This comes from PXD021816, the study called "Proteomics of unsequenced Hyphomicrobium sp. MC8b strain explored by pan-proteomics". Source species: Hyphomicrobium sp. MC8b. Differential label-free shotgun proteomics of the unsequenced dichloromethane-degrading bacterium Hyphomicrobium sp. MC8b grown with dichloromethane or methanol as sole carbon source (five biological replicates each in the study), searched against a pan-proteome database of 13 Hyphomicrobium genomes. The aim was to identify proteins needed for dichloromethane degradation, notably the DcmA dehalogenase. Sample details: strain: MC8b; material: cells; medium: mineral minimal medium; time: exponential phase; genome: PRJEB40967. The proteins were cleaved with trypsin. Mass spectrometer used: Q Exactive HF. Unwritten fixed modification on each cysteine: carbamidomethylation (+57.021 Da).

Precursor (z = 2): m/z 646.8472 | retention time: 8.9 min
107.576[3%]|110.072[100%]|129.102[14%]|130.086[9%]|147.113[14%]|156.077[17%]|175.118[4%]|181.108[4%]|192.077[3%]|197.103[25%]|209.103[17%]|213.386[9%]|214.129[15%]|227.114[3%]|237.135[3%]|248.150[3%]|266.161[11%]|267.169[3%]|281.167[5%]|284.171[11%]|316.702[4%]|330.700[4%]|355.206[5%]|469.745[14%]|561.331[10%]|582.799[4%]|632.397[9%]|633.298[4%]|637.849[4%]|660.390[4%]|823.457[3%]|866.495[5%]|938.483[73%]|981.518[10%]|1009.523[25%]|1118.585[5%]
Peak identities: y1 at 147.113 | y2 at 284.171 | y3 at 355.206 | y5 at 633.298 | b2 at 214.129 | b5(2+) at 281.167 | b6 at 660.390 | b6(2+) at 330.700 | b7 at 823.457 | b8 at 938.483 | b8(2+) at 469.745 | b9 at 1009.523 | y1-H2O at 129.102 | y1-NH3 at 130.086 | y2-H2O at 266.161 | b2-NH3 at 197.103 | a6 at 632.397 | internal AH-CO at 181.108 | internal AH at 209.103 | internal HV at 237.135 | imm(H) at 110.072
Assignment: GRPLHVYDAHK
Assignment confidence: 99%
PTMs: none | Formula: C58H89N19O15 | Calculated mass: 1291.6786 Da | Precursor mass error: +1.0 ppm | Matched intensity: 81% | Bonds covered: 7 of 10 | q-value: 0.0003 | Observed mass: 1291.680 Da | Order not shown by the fragments: G1-R2, P3-H5